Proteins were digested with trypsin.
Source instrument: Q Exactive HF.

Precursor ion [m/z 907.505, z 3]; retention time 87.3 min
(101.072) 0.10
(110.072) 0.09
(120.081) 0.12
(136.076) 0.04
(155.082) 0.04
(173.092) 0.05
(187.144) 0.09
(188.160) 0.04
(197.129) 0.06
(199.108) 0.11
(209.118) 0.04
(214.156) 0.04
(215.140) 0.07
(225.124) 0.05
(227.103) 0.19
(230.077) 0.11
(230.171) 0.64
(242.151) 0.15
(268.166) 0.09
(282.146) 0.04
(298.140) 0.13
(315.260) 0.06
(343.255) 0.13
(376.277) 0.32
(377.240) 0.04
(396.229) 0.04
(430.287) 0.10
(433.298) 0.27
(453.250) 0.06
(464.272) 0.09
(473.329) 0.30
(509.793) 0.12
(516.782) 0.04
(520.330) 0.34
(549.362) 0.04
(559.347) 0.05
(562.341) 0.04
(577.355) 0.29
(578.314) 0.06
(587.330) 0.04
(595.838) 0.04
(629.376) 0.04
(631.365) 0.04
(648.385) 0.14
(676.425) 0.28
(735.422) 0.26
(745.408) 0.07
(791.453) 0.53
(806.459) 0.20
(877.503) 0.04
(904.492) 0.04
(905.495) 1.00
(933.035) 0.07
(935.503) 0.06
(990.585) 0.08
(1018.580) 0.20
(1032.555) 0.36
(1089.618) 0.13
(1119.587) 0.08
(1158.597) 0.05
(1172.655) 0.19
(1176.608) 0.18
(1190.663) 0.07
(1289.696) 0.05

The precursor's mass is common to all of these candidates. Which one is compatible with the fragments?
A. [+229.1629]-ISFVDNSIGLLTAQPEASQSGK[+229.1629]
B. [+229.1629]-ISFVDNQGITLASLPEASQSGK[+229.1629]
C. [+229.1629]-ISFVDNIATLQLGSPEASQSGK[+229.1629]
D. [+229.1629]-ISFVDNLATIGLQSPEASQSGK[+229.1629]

Chosen: C ([+229.1629]-ISFVDNIATLQLGSPEASQSGK[+229.1629]).

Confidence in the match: 99%
Assignments:
101.072 → Imm-Q
120.081 → Imm-F
155.082 → internal AT-H2O
173.092 → internal AT
187.144 → internal TL-CO
197.129 → internal TL-H2O
199.108 → internal PE-CO
214.156 → internal LQ-CO
215.140 → internal TL
227.103 → internal PE
230.077 → internal DN
230.171 → intact tag
242.151 → internal LQ
298.140 → internal PEA
315.260 → a1
343.255 → b1
376.277 → y1
430.287 → b2
433.298 → y2
516.782 → y8 2+
520.330 → y3
549.362 → a3
559.347 → b3-H2O
577.355 → b3
631.365 → y4-NH3
648.385 → y4
676.425 → b4
735.422 → y5
791.453 → b5
806.459 → y6
877.503 → a6
905.495 → b6
935.503 → y7
990.585 → a7
1018.580 → b7
1032.555 → y8
1089.618 → b8
1119.587 → y9
1158.597 → y10-H2O
1172.655 → b9-H2O
1176.608 → y10
1190.663 → b9
1289.696 → y11